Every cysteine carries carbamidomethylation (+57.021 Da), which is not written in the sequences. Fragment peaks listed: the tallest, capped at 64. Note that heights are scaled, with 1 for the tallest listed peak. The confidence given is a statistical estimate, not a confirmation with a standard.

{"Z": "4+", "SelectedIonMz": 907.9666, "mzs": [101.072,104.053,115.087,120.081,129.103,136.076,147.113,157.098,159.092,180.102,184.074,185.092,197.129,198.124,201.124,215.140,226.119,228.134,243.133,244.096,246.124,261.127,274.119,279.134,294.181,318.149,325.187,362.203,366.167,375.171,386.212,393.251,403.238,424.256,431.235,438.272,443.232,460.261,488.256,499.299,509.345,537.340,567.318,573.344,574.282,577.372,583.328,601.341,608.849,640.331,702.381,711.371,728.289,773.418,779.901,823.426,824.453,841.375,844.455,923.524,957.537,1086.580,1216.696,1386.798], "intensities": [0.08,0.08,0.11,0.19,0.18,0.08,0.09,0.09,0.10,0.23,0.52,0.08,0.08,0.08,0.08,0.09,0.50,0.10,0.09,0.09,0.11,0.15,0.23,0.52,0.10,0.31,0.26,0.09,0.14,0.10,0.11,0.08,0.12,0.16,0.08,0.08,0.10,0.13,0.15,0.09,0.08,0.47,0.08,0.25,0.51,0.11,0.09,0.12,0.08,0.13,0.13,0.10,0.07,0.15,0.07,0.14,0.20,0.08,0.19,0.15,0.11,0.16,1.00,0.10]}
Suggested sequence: SWLDNELITMPQVLETLSGSQSIELAAKPDNTK
Chance of being right: 90%
PTMs: none | Elemental formula: C158H258N40O55S | Theoretical neutral mass: 3627.8342 Da | Precursor mass error: +0.9 ppm | Bond coverage: 11 of 32 | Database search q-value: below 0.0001 | Protein's organism: Neurospora crassa | Residues whose order the peaks leave open: S1-W2, L3-L17, G19-I23, P29-D30, N31-T32
Matched peaks: {"147.11": "y1", "362.20": "y3", "574.28": "y5", "702.38": "y6", "773.42": "y7", "844.46": "y8", "957.54": "y9", "1086.58": "y10", "779.90": "y15(2+)", "823.43": "y16(2+)", "274.12": "b2", "129.10": "y1-H2O", "279.13": "y5-NH3(2+)", "728.29": "b6-NH3", "841.38": "b7-NH3", "246.12": "a2", "325.19": "int(PQV)", "438.27": "int(PQVL)", "443.23": "int(ITMP)", "567.32": "int(PQVLE)", "101.07": "immonium Q", "104.05": "immonium M", "159.09": "immonium W"}

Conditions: The sample originates from Neurospora crassa. Enzymatic digestion was performed using trypsin. Instrument: Q Exactive.